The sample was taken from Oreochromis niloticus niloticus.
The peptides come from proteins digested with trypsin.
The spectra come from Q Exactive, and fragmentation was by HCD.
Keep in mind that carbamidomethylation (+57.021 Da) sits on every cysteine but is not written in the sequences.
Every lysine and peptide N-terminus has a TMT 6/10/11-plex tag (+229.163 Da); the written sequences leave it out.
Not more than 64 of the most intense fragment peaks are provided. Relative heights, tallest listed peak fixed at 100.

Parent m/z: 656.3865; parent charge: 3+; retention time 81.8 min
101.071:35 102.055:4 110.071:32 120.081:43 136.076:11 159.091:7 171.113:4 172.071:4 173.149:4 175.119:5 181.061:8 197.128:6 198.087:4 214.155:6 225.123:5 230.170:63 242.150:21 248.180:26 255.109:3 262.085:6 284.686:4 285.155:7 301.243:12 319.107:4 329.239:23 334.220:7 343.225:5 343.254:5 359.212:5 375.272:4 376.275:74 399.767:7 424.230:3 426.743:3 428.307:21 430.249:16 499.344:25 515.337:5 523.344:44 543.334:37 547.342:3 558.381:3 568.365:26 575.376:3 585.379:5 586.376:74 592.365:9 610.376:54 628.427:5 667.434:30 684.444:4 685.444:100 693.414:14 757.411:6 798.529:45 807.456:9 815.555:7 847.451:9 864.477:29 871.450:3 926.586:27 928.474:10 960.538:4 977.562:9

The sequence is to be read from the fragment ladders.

With m/z 656.3865 and charge 3+, the precursor has a neutral mass of 1966.138 Da.

y series, read from the C-terminus, starting from water plus a proton (19.018):
y1 376.275: +357.257 = K(+229.16)
y2 523.344: +147.069 = F
y3 610.376: +87.032 = S
y4 757.411: +147.035 = M(+15.99)
y5 871.450: +114.039 = N
y6 928.474: +57.024 = G
Remainder from the last y ion to MH+: 1038.67 = a gap of unknown composition

b ladder, starting at 1.007 for a proton, read from the N-terminus:
b1 329.239: +328.232 = V with the terminal +229.16
b2 428.307: +99.068 = V
b3 499.344: +71.037 = A
b4 586.376: +87.032 = S
b5 685.444: +99.068 = V
b6 798.529: +113.085 = L/I
b7 926.586: +128.057 = Q

Across the two ladders, b 926.586 to the complement of y 928.474: 113.09 = L/I

The matched sequence, VVASVLQLGNM(ox)SFK, has a theoretical mass of 1966.133 Da. The masses do not tell L from I, so that choice is not read from the ladders.

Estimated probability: 99%
Annotation: {"376.275": "y1 +K", "523.344": "y2 +F", "610.376": "y3 +S", "757.411": "y4 +M(ox)", "871.450": "y5 +N", "928.474": "y6 +G", "329.239": "b1 +V", "428.307": "b2 +V", "499.344": "b3 +A", "586.376": "b4 +S", "685.444": "b5 +V", "798.529": "b6 +L", "926.586": "b7 +Q", "592.365": "y3-H2O", "693.414": "y4-CH4SO", "807.456": "y5-CH4SO", "864.477": "y6-CH4SO", "977.562": "y7-CH4SO", "568.365": "b4-H2O", "667.434": "b5-H2O", "301.243": "a1", "558.381": "a4", "171.113": "VA internal", "172.071": "GN internal", "214.155": "LQ-CO internal", "242.150": "LQ internal", "262.085": "NM(ox) internal", "285.155": "LGN internal", "319.107": "GNM(ox) internal", "101.071": "Imm-Q", "120.081": "Imm-F", "230.170": "whole tag"}